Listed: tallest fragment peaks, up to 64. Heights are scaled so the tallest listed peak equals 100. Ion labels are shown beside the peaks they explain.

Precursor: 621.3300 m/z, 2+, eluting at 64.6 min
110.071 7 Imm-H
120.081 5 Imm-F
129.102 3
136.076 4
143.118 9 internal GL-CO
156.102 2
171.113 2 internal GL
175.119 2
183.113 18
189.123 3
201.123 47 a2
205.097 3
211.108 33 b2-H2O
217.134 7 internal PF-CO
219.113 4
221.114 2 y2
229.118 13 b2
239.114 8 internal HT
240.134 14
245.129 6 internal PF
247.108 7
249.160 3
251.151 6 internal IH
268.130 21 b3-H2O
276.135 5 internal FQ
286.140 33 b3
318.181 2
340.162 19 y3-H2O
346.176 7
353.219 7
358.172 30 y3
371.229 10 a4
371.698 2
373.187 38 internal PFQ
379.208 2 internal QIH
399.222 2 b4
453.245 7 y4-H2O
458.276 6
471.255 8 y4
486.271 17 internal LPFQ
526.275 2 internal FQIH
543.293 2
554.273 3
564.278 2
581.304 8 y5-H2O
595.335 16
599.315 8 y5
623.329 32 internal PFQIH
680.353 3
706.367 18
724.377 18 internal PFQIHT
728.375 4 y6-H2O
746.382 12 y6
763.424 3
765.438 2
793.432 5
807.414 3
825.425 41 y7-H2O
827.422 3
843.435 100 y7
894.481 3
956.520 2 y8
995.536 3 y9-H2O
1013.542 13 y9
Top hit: EVGLPFQIHTT
Match probability: 0.99
PTMs: none; Calculated mass: 1240.6452 Da; Explained intensity: 80%; Backbone bonds with an ion: 8 of 10; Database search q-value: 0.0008; Measured neutral mass: 1240.645 Da; Termini: one end was not made by the enzyme; Order not fixed by the main ion series: E1-V2

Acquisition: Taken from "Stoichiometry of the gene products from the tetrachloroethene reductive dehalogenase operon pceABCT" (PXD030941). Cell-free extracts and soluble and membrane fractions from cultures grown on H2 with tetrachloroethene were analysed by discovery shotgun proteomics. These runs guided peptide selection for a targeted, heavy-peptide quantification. The protein sample was treated with trypsin for digestion. The mass spectrometer used for acquisition was Orbitrap Exploris 480.